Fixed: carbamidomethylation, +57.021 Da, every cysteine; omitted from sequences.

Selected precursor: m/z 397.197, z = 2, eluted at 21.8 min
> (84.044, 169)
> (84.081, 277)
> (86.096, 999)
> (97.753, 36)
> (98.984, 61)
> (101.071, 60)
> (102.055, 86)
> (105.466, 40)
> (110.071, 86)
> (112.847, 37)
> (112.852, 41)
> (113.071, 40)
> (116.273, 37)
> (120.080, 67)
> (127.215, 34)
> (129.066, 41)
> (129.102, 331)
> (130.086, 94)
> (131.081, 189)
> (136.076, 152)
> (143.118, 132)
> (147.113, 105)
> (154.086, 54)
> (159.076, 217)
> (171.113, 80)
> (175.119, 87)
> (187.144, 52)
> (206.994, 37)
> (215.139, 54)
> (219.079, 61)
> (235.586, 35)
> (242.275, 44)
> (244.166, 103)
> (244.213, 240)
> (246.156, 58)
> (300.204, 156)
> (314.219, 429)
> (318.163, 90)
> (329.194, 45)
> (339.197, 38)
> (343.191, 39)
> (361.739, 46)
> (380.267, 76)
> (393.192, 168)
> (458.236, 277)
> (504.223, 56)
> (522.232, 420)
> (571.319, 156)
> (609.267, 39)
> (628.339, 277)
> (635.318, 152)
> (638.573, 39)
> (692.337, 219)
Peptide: TGLEM[Oxidation]AR
Match confidence: 99%
Molecular formula: C31H56N10O12S
Share of listed intensity explained: 54%
Cleavages seen: 6 of 6
Protein match: Monoglyceride lipase, putative (EHI_044210, C4M793)
Residues the ladder does not order: none
Assigned peaks:
84.04: imm(E-H2O)
86.10: imm(L/I)
102.06: imm(E)
131.08: a2
159.08: b2
175.12: y1
244.17: a3
246.16: y2
318.16: y5^2
329.19: y3-CH4SO
393.19: y3
458.24: y4-CH4SO
504.22: y4-H2O
522.23: y4
571.32: y5-CH4SO
628.34: y6-CH4SO
635.32: y5
692.34: y6

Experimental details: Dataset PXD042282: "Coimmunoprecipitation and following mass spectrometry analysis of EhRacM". Sample origin: Entamoeba histolytica HM-1:IMSS. The sample: strain: HM-1:IMSS; material: trophozoites; genotype: HA-EhRacM overexpression; treatment: DSP crosslinking; medium: BIS medium; extract: anti-HA co-immunoprecipitation eluate. Proteins were cut into peptides with trypsin. MS used: Orbitrap Fusion Lumos.